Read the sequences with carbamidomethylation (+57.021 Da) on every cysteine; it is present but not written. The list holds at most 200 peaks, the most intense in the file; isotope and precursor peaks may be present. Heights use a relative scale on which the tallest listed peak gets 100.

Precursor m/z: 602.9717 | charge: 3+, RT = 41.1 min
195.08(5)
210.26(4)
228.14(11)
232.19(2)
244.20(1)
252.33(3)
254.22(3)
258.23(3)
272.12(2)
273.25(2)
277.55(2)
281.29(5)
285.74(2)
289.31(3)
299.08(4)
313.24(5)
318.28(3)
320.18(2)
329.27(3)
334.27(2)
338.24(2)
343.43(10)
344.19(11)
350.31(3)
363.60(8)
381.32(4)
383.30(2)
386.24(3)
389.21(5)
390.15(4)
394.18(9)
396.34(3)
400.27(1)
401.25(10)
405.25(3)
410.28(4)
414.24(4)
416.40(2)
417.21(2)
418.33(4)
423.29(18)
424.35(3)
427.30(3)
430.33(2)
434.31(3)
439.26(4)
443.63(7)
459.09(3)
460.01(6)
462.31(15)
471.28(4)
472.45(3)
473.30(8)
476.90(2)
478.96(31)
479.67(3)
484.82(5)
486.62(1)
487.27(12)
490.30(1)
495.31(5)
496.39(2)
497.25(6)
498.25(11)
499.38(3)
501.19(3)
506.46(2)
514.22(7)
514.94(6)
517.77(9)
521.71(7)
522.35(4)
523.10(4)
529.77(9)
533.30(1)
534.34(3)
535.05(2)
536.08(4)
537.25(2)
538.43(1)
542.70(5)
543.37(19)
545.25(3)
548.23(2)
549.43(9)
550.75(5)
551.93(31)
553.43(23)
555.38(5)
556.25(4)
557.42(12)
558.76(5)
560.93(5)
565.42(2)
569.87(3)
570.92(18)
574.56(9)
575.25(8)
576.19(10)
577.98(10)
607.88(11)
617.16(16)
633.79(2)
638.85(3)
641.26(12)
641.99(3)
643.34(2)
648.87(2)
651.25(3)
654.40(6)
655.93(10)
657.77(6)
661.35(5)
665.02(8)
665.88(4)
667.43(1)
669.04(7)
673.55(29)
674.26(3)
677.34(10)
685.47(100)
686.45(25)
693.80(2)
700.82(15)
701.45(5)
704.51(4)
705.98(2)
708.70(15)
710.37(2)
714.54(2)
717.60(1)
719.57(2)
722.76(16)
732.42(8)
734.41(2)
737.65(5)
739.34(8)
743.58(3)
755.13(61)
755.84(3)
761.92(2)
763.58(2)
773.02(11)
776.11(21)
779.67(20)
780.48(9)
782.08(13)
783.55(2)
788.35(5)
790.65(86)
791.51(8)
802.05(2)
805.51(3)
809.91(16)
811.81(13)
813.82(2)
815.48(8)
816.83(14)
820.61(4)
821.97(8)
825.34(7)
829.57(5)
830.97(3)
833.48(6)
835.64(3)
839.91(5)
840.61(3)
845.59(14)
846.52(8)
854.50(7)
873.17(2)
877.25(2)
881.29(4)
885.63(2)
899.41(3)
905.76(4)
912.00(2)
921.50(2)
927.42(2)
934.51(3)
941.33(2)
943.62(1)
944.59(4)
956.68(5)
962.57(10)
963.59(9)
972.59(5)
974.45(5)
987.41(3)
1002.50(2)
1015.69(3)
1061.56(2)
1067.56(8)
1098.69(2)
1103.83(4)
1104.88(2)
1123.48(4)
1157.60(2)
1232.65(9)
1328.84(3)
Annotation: y6 (685.47); y6^2 (343.43); y7 (845.59); y7^2 (423.29); y9^2 (551.93); y10 (1232.65); y10^2 (617.16); y11^2 (673.55); y12^2 (755.13); y13^2 (790.65); b2 (228.14); b4 (462.31); b6 (704.51); b7 (833.48); b8 (962.57); y8-H2O^2 (478.96); b5-H2O (557.42); b7-H2O (815.48); b14-H2O^2 (821.97); y7 isotope (846.52)
Suggested sequence: (+27.99)-AKAYLEEECPATLRK (prob. 0.75); alternatively AK(+27.99)AYLEEECPATLRK (prob. 0.10)
The doubt is over which residue is modified.
Protein match: Zinc-alpha-2-glycoprotein (AZGP1, P25311); Organism: Homo sapiens; Measured neutral mass: 1805.893 Da

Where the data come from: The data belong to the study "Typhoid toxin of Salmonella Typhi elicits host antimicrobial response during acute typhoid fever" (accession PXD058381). In terms of species, the sample is from Homo sapiens. Protease for the digest: trypsin. Fragmentation by CID; spectra measured on LTQ Orbitrap Elite. Fragments were measured at unit resolution, so match them within 0.5 m/z.